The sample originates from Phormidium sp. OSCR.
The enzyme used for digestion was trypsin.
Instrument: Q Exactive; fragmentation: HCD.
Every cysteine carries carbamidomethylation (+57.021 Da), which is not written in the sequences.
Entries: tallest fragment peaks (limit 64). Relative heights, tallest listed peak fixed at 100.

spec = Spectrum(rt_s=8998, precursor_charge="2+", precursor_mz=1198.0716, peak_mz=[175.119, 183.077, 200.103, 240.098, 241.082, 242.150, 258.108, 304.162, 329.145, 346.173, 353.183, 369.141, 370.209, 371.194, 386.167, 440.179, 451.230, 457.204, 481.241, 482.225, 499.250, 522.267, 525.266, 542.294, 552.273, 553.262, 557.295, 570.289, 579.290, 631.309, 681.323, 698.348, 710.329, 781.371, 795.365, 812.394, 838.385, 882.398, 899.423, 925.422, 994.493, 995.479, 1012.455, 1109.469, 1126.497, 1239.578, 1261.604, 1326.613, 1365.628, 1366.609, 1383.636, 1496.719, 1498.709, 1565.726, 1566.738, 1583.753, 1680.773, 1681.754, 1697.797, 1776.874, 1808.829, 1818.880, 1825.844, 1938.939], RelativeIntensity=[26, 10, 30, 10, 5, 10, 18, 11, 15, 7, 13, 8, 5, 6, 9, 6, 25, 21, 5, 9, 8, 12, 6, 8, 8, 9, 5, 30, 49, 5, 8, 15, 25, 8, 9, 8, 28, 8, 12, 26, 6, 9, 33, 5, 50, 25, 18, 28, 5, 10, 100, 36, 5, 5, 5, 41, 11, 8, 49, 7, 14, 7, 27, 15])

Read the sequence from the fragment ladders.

The precursor appears at m/z 1198.0716 with charge 2+; its neutral mass is 2394.129 Da.

y ions in order from the C-terminus, measured from water plus a proton (19.018):
y1 175.119: +156.101 = R
y2 304.162: +129.043 = E
y3 451.230: +147.068 = F
y4 522.267: +71.037 = A
y5 579.290: +57.023 = G
y6 710.329: +131.039 = M
y7 781.371: +71.042 = A
y8 838.385: +57.014 = G
y9 925.422: +87.037 = S
y10 1012.455: +87.033 = S
y11 1126.497: +114.042 = N
y12 1239.578: +113.081 = L/I
y13 1326.613: +87.035 = S
y14 1383.636: +57.023 = G
y15 1496.719: +113.083 = L/I
y16 1583.753: +87.034 = S
y17 1697.797: +114.044 = N
y18 1825.844: +128.047 = Q
y19 1938.939: +113.095 = L/I
From: last y ion; to: whole peptide (MH+); difference: 456.20 = a stretch that the mass alone does not identify

The b series is read from the N-terminus and starts from a proton (1.007):
b2 200.103: +199.096 = a gap consistent with A + Q
b3 329.145: +129.042 = E
b4 457.204: +128.059 = Q
b5 570.289: +113.085 = L/I
b6 698.348: +128.059 = Q
b7 812.394: +114.046 = N
b8 899.423: +87.029 = S

Reading, N- to C-terminus: <199.096>EQLQNSLGSLNSSGAMGAFER (unresolved stretches are given as masses). I and L are not distinguished.

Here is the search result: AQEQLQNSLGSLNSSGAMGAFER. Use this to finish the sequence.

The gap of 199.096 is AQ, calculated 199.096.
Whole peptide: calculated 2394.123 Da, measured 2394.129.

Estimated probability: 99%
Peak annotations: 175.119 is y1; 304.162 is y2; 451.230 is y3; 522.267 is y4; 579.290 is y5; 710.329 is y6; 781.371 is y7; 838.385 is y8; 925.422 is y9; 1012.455 is y10; 1126.497 is y11; 1239.578 is y12; 1326.613 is y13; 1383.636 is y14; 1496.719 is y15; 1583.753 is y16; 1697.797 is y17; 1825.844 is y18; 1938.939 is y19; 200.103 is b2; 329.145 is b3; 457.204 is b4; 570.289 is b5; 698.348 is b6; 812.394 is b7; 899.423 is b8; 1109.469 is y11-NH3; 1365.628 is y14-H2O; 1366.609 is y14-NH3; 1566.738 is y16-NH3; 1680.773 is y17-NH3; 1808.829 is y18-NH3; 183.077 is b2-NH3; 440.179 is b4-NH3; 552.273 is b5-H2O; 553.262 is b5-NH3; 681.323 is b6-NH3; 795.365 is b7-NH3; 882.398 is b8-NH3; 994.493 is b9-H2O; 995.479 is b9-NH3; 542.294 is a5; 240.098 is int(QE-H2O); 242.150 is int(QL); 258.108 is int(QE); 353.183 is int(EQL-H2O); 370.209 is int(QLQ); 371.194 is int(EQL); 386.167 is int(QEQ); 499.250 is int(QEQL)